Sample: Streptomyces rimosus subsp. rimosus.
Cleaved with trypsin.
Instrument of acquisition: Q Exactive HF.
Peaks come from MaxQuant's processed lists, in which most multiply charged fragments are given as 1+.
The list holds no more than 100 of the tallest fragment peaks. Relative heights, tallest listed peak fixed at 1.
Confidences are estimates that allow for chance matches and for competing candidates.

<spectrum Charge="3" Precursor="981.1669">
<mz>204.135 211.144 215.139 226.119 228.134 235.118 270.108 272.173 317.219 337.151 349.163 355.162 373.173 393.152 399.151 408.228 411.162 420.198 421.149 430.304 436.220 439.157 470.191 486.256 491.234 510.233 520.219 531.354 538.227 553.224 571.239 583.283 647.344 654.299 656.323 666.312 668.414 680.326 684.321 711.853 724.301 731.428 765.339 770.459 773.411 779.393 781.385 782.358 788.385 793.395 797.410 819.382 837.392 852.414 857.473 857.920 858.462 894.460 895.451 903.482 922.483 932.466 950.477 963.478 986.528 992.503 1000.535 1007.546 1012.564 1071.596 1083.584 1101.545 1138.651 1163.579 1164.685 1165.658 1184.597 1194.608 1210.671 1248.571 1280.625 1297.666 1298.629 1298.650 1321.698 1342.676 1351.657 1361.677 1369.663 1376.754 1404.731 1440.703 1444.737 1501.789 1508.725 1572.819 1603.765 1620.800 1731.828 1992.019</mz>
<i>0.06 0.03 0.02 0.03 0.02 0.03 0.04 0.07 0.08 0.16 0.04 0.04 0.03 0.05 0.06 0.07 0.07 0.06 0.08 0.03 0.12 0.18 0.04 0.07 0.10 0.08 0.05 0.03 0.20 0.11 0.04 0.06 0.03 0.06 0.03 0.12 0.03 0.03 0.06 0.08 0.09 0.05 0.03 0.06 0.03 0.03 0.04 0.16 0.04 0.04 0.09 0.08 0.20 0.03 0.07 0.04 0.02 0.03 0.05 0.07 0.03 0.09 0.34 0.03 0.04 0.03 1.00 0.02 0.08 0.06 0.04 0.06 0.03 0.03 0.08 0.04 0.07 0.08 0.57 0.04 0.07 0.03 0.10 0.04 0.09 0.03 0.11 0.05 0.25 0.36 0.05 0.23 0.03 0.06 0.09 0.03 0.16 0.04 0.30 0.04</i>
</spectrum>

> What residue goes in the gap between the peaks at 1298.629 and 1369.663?
Gap 71.034: alanine (A), residue mass 71.037.

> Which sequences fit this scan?
EDGHVWLLPHNAAYQPIPGDEATILGK [near certain, 99%]

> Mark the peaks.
{"204.14": "y(2)", "211.14": "int LP", "215.14": "int TI", "226.12": "int QP", "235.12": "int PH", "270.11": "int PGD", "317.22": "y(3)", "349.16": "int PHN", "399.15": "int PGDE", "411.16": "a(4)", "420.20": "int PHNA", "421.15": "b(4)-H2O", "430.30": "y(4)", "439.16": "b(4)", "470.19": "int PGDEA", "491.23": "int PHNAA", "510.23": "a(5)", "520.22": "b(5)-H2O", "531.35": "y(5)", "538.23": "b(5)", "571.24": "int PGDEAT", "654.30": "int PHNAAY", "711.85": "b(13)-H2O²⁺", "724.30": "b(6)", "731.43": "y(7)", "819.38": "b(7)-H2O", "837.39": "b(7)", "903.48": "y(9)", "922.48": "a(8)", "932.47": "b(8)-H2O", "950.48": "b(8)", "1000.54": "y(10)", "1184.60": "b(10)", "1210.67": "y(12)", "1280.63": "b(11)-H2O", "1298.63": "b(11)", "1321.70": "y(13)-NH3", "1351.66": "b(12)-H2O", "1369.66": "b(12)", "1440.70": "b(13)", "1501.79": "y(14)", "1572.82": "y(15)", "1603.77": "b(14)", "1731.83": "b(15)", "1992.02": "y(19)"}

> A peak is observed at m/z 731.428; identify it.
The peak at m/z 731.428 is y(7): the last 7 residues (EATILGK), charge 1+.

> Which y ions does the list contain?
y2, y3, y4, y5, y7, y9, y10, y12, y14, y15 and y19.